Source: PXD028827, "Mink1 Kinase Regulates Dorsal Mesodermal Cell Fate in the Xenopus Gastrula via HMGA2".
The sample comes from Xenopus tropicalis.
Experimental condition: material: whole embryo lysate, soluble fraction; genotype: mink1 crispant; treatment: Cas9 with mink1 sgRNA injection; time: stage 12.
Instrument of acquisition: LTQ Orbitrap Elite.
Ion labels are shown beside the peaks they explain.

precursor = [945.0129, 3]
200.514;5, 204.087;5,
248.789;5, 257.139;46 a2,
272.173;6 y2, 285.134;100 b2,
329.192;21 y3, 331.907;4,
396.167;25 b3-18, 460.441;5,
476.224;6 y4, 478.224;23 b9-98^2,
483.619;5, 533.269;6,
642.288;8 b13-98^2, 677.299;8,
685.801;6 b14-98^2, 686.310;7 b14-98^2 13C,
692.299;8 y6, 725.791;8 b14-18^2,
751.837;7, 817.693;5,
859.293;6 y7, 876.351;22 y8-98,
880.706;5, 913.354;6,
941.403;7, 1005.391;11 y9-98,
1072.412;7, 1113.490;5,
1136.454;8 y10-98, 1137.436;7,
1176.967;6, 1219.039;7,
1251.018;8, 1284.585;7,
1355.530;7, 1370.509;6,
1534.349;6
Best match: HFESTGRAS[Phospho]AEGASMMEDS[Phospho]SEM[Oxidation]GPR (tentative); else HFES[Phospho]TGRASAEGASMMEDS[Phospho]SEM[Oxidation]GPR (doubtful); else HFEST[Phospho]GRASAEGASMMEDS[Phospho]SEM[Oxidation]GPR (doubtful); else HFESTGRAS[Phospho]AEGASMMEDSS[Phospho]EM[Oxidation]GPR (doubtful)
The doubt is over which residue is modified.
Observed mass: 2832.017 Da